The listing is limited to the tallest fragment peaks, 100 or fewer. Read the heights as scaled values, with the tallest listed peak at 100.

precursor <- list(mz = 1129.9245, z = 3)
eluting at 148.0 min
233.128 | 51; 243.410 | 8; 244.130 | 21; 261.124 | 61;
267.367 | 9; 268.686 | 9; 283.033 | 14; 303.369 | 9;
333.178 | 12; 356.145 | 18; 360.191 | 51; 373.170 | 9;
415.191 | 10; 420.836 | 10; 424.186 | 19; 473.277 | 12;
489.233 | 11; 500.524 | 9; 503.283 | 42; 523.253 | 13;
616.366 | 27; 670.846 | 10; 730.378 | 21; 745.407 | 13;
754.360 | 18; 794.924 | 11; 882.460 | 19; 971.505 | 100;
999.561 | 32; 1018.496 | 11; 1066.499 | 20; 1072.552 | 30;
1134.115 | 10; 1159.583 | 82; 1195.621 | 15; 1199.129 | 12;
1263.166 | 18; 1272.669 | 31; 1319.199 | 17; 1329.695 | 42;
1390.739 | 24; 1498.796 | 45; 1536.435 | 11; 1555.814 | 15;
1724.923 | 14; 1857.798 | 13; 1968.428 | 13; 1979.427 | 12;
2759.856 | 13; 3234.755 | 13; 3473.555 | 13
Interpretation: DIYPYVIQELRPTLDELGISTPEELGIDKA (almost certain)
Mods: none
Elemental formula: C153H243N35O51
Theoretical neutral mass: 3386.7497 Da
Precursor error: +0.6 ppm
Share of listed intensity explained: 68%
Bond coverage: 15 of 29
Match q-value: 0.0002
Observed mass: 3386.752 Da
Peak identities: y9 = 971.505; y11 = 1159.583; internal-YP = 261.124; internal-YP-CO = 233.128; internal-PYV = 360.191; y27^2+ = 1498.796; y5 = 503.283; y13 = 1329.695; y12 = 1272.669; y10 = 1072.552; y6 = 616.366; b11 = 1390.739; internal-PYVIQE = 730.378; internal-DK = 244.130; internal-YPY = 424.186; internal-PEE = 356.145; y24^2+ = 1319.199; internal-YPYV = 523.253; y7 = 745.407; y3 = 333.178; internal-PYVI = 473.277; b4 = 489.233; b13^2+ = 794.924; y21^2+ = 1134.115

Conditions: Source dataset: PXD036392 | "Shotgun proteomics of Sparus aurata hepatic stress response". The biological source of the sample is Sparus aurata. The peptides come from proteins digested with trypsin. Instrument | Q Exactive.